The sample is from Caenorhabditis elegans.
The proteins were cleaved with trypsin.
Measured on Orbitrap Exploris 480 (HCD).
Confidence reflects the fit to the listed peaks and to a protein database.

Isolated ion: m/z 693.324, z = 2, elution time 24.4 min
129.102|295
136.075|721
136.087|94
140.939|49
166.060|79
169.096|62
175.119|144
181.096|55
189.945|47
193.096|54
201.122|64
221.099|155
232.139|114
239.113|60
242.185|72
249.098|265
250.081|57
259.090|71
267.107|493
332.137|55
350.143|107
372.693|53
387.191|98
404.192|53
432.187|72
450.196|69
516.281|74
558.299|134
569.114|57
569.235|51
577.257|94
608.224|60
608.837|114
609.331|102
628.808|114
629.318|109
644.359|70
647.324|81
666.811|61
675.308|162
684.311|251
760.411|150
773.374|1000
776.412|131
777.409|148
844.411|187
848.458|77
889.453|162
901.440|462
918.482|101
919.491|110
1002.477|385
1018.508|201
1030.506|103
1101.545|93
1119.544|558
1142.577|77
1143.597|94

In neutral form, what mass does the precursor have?
First m/z − 1.00728, then × 2: 1384.633 Da.

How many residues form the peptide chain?
Its length is 11 residues.

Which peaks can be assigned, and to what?
y1 +R 175.119; y4 +NNI 516.281; y5 +M 647.324; y6 +L 760.411; y7 +E 889.453; y8 +E 1018.508; y9 +T 1119.544; y10^2 +H 628.808; b2 +EH 267.107; y9-18 1101.545; b2-18 249.098; b3-18 350.143; b5-18 608.224; a2 239.113; precursor-18^2 684.311

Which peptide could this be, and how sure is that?
EHTEELMNNIR, probability 99%